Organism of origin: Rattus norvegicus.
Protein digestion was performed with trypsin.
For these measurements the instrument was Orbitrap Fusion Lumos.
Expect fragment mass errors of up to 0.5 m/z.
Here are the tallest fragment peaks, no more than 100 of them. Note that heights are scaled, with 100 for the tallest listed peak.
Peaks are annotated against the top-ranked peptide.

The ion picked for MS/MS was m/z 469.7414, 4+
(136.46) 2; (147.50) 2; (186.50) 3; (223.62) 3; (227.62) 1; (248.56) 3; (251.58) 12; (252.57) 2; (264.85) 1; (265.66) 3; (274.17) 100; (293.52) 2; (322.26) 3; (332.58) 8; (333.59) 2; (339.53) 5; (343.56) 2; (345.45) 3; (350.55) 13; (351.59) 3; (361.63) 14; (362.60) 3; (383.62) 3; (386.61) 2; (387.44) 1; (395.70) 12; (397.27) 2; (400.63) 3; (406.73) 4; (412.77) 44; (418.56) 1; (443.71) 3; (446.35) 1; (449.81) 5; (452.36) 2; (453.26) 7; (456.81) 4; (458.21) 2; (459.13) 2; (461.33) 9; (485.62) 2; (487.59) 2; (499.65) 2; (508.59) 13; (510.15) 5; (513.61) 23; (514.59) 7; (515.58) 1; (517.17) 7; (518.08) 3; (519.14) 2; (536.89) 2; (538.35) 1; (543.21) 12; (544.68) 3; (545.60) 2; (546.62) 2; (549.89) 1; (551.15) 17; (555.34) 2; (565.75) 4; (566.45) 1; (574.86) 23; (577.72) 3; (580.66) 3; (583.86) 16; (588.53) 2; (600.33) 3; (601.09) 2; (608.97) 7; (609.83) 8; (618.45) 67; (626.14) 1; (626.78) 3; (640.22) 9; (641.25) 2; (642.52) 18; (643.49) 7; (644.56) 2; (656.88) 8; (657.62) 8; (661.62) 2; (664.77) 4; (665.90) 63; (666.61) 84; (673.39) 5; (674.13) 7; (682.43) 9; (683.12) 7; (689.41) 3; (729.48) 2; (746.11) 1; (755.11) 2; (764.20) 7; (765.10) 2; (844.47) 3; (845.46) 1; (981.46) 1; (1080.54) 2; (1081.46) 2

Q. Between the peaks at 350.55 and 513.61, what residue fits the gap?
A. Between the peaks lies a gap of 163.06, matching tyrosine (Y), for which the residue mass is 163.06.

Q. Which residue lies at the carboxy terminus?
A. Lysine, K.

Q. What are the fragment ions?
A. y_2 248.56; y_3 361.63; y_5^2 274.17; y_7^2 395.70; y_9^2 517.17; y_12^2 682.43; y_13^2 764.20; b_2 251.58; b_3 350.55; b_4 513.61; b_5 642.52; b_9^2 544.68; b_11^2 665.90; b_3-18 332.58; b_3 isotope 351.59; y_3 isotope 362.60; b_4 isotope 514.59; b_5 isotope 643.49

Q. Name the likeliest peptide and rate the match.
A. HLVYESDQDKDGKLTK [high]

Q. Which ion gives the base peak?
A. At m/z 274.17 the ion is y_5^2, which denotes the last 5 residues (GKLTK), charge 2+.